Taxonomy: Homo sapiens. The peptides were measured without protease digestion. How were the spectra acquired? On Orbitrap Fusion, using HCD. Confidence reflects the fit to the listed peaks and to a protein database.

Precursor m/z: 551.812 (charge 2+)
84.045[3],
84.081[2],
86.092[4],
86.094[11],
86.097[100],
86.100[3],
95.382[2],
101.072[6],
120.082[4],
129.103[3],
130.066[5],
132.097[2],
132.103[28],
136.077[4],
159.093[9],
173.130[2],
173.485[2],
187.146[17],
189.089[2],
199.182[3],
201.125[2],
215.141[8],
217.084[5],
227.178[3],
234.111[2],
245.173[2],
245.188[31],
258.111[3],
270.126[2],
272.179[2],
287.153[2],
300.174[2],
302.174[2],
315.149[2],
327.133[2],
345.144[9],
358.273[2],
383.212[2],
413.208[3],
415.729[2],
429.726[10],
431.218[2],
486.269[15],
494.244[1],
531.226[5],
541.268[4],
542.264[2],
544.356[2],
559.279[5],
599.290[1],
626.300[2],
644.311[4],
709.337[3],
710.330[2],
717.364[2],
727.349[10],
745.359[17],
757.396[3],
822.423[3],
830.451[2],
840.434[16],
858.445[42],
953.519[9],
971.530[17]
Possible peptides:
1) TLSEQWIIL - confident, 99%
PTMs: none | Elemental formula: C52H83N11O15 | Explained intensity: 79% | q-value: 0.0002 | Protein match: Midasin (MDN1, Q9NU22) | Observed mass: 1101.609 Da | Stretches of unproven order: T1-L2
Labelled peaks:
86.097  imm(L/I)
858.445  b7
245.188  y2
132.103  y1
745.359  b6
971.530  b8
187.146  a2
840.434  b7-18
727.349  b6-18
159.093  imm(W)
345.144  internal SEQ
953.519  b8-18
215.141  b2
101.072  imm(Q)
217.084  internal SE
559.279  b5
531.226  internal SEQW
541.268  b5-18
413.208  b4-18
84.045  imm(E-18)
258.111  internal EQ
227.178  y2-18
173.130  internal LS-28
315.149  internal QW
302.174  b3
544.356  y4
830.451  a7
272.179  internal WI-28
300.174  internal WI
717.364  a6
327.133  internal SEQ-18
189.089  internal SE-28
201.125  internal LS
287.153  internal QW-28
358.273  y3
431.218  b4